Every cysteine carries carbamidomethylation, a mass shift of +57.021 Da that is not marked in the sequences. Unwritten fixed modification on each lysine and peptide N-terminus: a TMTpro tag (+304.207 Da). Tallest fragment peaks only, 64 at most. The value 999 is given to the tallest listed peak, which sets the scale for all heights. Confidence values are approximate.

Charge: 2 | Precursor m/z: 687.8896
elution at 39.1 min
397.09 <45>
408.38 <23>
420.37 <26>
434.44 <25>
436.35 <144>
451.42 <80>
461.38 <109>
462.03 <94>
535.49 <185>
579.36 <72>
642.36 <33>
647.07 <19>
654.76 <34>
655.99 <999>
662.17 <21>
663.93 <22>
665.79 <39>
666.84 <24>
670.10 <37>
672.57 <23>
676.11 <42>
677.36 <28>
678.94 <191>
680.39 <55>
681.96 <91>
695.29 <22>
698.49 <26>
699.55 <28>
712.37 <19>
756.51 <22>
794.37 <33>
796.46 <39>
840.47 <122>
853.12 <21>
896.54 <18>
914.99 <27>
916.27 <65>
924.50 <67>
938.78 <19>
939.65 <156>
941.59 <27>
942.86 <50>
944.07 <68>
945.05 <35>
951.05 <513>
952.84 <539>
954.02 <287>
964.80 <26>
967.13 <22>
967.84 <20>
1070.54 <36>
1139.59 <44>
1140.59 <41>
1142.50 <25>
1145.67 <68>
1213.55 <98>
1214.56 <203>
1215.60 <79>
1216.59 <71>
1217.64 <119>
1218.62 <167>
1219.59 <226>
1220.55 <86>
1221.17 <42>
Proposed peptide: MVCTGAK (confidence 98%)
Elemental formula: C46[13C]14H105N11[15N]4O16S2
Calculated monoisotopic mass: 1373.7656 Da
Cleavages seen: 4 of 6
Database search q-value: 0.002
Fragment ions:
- 451.42: y1
- 579.36: y3
- 840.47: y5
- 939.65: y6
- 436.35: b1
- 535.49: b2
- 796.46: b4
- 924.50: b6
- 434.44: y1-NH3
- 461.38: y6-H2O++
- 408.38: a1
- 896.54: a6
- 678.94: p-H2O++

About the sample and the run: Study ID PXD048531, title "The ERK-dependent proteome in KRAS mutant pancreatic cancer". Sample species: Homo sapiens. Urea lysis, reduction/alkylation, LysC/trypsin digestion, TMTpro 16-plex labelling, high-pH RP fractionation (24 proteome fractions; Fe-NTA then TiO2 phosphoenrichment), nanoLC C18 120 min on Orbitrap Fusion Lumos, SPS-MS3 for proteome, HCD MS2 for phosphoproteome. Sample details: material: cultured cells; health: pancreatic ductal adenocarcinoma (KRAS mutant); extract: total peptides (global proteome); multiplexed conditions: SCH772984 1 uM vs vehicle (DMSO), 1 h and 24 h; fraction: 15. Digest: trypsin. The peptide ions were fragmented by CID; the mass spectrometer was Orbitrap Fusion Lumos. The fragment scans are low resolution (about ±0.5 m/z).